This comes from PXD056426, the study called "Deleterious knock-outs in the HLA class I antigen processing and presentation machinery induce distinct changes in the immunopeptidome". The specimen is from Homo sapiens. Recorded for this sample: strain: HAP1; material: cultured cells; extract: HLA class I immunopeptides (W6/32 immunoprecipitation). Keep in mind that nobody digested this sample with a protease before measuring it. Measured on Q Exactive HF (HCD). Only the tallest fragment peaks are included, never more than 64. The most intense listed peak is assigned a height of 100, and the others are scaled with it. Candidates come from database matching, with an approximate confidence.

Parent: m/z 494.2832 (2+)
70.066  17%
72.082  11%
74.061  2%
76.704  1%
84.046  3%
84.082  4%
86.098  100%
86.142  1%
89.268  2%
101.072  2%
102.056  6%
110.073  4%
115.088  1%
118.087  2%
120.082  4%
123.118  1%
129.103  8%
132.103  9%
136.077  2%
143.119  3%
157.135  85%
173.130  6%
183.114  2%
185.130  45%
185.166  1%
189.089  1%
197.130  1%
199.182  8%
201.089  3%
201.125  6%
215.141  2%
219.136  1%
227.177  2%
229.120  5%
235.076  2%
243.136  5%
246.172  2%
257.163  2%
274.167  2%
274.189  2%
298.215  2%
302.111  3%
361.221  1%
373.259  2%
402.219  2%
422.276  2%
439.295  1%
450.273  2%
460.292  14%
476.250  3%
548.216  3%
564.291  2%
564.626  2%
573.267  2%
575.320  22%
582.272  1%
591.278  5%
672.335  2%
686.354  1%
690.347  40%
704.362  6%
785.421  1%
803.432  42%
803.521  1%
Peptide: ALLDDSVRV (prob. 0.99)
Mods: none; Molecular formula: C42H74N12O15; Calculated mass: 986.5397 Da; Mass error: +12.3 ppm; Cleavages seen: 7 of 8; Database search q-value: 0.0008; Protein's organism: Homo sapiens
Matched peaks:
ion	m/z
immonium V	72.082
immonium L/I	86.098
y1	118.087
a2	157.135
b2	185.130
int LL-CO	199.182
int LD-CO	201.125
int LL	227.177
int LD	229.120
y2-NH3	257.163
y2	274.189
b3	298.215
y3	373.259
y7²⁺	402.219
y4	460.292
y5	575.320
y6-H2O	672.335
y6	690.347
y7-H2O	785.421
y7	803.432